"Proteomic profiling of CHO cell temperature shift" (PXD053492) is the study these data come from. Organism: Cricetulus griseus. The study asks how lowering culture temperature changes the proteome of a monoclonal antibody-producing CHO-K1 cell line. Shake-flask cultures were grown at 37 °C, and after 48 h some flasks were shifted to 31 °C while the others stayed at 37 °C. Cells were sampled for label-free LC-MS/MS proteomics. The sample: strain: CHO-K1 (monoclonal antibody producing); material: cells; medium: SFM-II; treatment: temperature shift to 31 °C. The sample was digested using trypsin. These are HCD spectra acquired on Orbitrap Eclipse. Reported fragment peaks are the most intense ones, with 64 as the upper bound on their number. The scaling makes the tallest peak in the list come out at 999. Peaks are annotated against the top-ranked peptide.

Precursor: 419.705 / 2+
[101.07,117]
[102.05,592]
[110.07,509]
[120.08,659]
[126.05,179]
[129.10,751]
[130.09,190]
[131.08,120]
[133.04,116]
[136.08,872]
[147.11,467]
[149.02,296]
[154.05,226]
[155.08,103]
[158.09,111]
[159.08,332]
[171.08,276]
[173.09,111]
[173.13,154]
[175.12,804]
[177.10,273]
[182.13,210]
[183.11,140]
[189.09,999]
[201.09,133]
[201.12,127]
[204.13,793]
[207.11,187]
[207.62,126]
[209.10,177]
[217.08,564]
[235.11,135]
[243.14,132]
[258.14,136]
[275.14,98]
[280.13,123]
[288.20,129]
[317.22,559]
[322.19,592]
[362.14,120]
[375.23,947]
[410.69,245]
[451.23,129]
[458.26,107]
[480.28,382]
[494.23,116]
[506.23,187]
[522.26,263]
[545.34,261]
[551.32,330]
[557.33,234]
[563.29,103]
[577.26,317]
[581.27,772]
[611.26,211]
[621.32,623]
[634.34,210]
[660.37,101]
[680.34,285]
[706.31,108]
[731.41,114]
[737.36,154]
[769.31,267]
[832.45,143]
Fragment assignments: F immonium = 120.08; a2 = 131.08; y1-NH3 = 158.09; b2 = 159.08; y1 = 175.12; b3 = 258.14; y2 = 322.19; precursor-H2O(2+) = 410.69; y4 = 494.23; y5 = 581.27; y6 = 680.34; y7 = 737.36
Assignment: TGVSGDFR (very strong)
PTMs: none
Molecular formula: C35H55N11O13
Bond coverage: 6 of 7
From protein: Ribosyldihydronicotinamide dehydrogenase [quinone] (Nqo2, G3IEG3)
Position in protein: 159-166
Taxon: Cricetulus griseus
Precursor neutral mass: 837.395 Da
Apparently also in the isolation window: M[Oxidation]KETAEAYLGK (3+, m/z 419.54): y1 = 147.11; y2 = 204.13; y3 = 317.22; y4 = 480.28; b4 = 506.23; y5 = 551.32; b5 = 577.26; b6 = 706.31